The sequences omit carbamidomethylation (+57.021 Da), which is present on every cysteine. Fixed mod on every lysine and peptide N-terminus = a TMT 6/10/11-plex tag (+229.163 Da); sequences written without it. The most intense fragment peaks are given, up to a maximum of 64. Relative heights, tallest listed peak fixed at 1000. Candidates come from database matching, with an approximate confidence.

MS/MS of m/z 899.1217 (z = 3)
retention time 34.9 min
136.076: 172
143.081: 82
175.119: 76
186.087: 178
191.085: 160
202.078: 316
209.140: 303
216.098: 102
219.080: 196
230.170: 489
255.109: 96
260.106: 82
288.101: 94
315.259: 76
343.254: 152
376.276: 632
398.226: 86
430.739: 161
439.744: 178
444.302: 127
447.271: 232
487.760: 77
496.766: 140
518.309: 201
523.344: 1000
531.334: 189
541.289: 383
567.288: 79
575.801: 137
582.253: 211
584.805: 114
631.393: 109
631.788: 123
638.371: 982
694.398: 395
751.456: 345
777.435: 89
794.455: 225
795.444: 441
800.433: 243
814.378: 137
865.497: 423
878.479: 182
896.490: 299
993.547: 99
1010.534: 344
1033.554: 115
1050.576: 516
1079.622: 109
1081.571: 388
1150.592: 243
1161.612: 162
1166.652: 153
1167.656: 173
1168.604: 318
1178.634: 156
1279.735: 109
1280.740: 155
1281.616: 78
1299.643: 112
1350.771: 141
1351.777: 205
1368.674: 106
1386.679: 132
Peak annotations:
376.276	y1+
523.344	y2+
638.371	y3+
751.456	y4+
865.497	y5+
993.547	y6+
1050.576	y7+
1178.634	y8+
343.254	b1+
444.302	b2+
531.334	b3+
694.398	b4+
795.444	b5+
896.490	b6+
1010.534	b7+
1081.571	b8+
1168.604	b9+
1299.643	b10+
1386.679	b11+
1033.554	y7-NH3+
1161.612	y8-NH3+
777.435	b5-H2O+
878.479	b6-H2O+
1150.592	b9-H2O+
1368.674	b11-H2O+
315.259	a1+
186.087	int NA
191.085	int SM-CO
216.098	int TN
219.080	int SM
260.106	int MQ
136.076	immonium Y
230.170	intact tag
Potential peptides: {"ITSYTTNASMSMQGQNIDFK": "high, 99%"}
Molecular formula: C110[13C]8H189N27[15N]2O38S2 | Monoisotopic mass: 2694.3399 Da | Precursor error: +1.3 ppm | Backbone bonds with an ion: 19 of 19 | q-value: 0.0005 | Protein match: Insulinase family protein (EU348_15440, A0A411DQ42) | Residues: 501-520 | Observed mass: 2694.343 Da | Residues the ladder does not order: none

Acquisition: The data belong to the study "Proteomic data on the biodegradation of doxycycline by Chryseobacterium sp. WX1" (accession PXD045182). Source organism: Chryseobacterium sp. P567. Conditions of this sample: strain: WX1; material: cells; time: 24 h; medium: doxycycline degradation medium. Proteolysis: trypsin. Instrument: Orbitrap Exploris 480 (fragmentation by HCD).